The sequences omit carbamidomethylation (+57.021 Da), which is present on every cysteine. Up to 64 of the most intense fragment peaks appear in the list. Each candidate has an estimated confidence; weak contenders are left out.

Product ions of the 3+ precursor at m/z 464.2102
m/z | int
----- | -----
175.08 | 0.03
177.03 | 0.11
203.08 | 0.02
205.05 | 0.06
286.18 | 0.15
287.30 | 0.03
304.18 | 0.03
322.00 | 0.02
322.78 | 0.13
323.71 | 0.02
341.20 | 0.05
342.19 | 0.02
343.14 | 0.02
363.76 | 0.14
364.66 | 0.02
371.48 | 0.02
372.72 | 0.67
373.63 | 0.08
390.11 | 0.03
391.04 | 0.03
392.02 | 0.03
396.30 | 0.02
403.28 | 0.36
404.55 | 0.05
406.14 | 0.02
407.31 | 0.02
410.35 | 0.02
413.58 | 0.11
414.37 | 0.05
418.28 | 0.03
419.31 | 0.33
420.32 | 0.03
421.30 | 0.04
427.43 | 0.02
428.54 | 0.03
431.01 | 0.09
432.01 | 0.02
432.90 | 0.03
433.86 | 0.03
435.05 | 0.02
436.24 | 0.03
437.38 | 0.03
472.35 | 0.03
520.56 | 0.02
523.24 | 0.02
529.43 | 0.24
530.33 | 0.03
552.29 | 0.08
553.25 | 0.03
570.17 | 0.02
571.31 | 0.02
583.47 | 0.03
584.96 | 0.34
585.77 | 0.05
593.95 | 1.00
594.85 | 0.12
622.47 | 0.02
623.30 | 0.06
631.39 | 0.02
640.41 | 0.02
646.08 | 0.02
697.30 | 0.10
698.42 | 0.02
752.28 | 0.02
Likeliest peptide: GFENCHINNASK [fairly high]
Mods: only the fixed ones | Theoretical neutral mass: 1389.6095 Da | Mass error: -0.6 ppm | Bond coverage: 4 of 11 | Stretches of unproven order: G1-F2, C5-N8, N9-K12
Annotation:
419.31: y4
472.35: y8++
529.43: y9++
593.95: y10++
205.05: b2
584.96: y10-H2O++
431.01: b4-NH3
177.03: a2
420.32: y4 isotope
432.01: b4-NH3 isotope

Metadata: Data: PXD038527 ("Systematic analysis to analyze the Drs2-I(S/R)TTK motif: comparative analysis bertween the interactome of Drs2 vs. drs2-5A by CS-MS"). The sample was taken from Saccharomyces cerevisiae. Proteolytic enzyme: trypsin. How were the spectra acquired? On LTQ Orbitrap Velos, using CID. Fragment m/z values are accurate only to about 0.5.